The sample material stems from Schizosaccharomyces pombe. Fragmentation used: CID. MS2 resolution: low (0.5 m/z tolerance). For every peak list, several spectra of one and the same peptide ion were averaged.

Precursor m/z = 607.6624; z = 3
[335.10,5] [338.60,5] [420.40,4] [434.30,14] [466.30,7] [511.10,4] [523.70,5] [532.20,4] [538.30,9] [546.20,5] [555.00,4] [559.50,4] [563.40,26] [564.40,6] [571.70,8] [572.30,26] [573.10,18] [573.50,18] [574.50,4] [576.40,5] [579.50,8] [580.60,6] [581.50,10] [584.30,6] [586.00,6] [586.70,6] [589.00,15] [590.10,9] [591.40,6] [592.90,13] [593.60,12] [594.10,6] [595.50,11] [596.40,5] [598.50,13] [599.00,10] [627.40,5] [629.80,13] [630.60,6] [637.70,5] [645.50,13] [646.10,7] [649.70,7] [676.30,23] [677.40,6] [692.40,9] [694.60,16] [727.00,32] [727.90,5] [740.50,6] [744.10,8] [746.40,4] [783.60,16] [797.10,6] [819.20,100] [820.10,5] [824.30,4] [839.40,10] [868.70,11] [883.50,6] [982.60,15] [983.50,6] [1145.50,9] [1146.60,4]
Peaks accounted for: 819.20 [y13 2+], 727.00 [y11 2+], 563.40 [y4], 676.30 [y5], 783.60 [y12 2+], 694.60 [b12 2+], 982.60 [b9], 589.00 [y9 2+], 434.30 [y3], 629.80 [b11 2+], 645.50 [b6 or y10 2+], 839.40 [y6], 538.30 [y8 2+], 1145.50 [b10], 744.10 [b13 2+], 983.50 [b9 isotope], 564.40 [y4 isotope], 677.40 [y5 isotope], 883.50 [b8], 335.10 [y2], 627.40 [b6-H2O], 532.20 [b5], 746.40 [b7], 1146.60 [b10 isotope]
Peptide call: AIALYITHVYLEVC(+57.02)R (near certain, 99%)
Mods: carbamidomethylation on C14
Chemical formula: C84H133N21O22S
Theoretical neutral mass: 1819.9655 Da